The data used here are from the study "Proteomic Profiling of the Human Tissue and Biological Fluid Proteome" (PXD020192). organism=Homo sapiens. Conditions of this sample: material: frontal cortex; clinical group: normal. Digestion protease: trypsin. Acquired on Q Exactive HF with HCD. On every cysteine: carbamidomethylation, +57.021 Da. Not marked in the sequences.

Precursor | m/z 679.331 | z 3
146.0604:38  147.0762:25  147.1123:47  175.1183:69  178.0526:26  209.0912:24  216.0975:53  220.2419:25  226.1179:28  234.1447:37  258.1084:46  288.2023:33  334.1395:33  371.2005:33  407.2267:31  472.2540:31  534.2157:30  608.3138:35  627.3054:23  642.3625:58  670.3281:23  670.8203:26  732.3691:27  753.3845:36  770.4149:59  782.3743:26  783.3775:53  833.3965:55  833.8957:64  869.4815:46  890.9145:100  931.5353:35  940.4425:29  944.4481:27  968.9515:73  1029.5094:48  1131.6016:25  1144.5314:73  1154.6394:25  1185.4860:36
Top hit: VGVDSDQEHLGVPENERR 90%
Formula: C83H134N28O32; Calculated monoisotopic mass: 2034.9719 Da; Backbone bonds with an ion: 6 of 17; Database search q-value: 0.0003; Protein's organism: Homo sapiens; Precursor neutral mass: 2034.971 Da
Labelled peaks:
  890.91 y15^2
  968.95 y17^2
  175.12 y1
  833.90 y14^2 M+1
  833.40 y14^2
  783.38 y6-NH3
  940.44 y16^2
  732.37 y12^2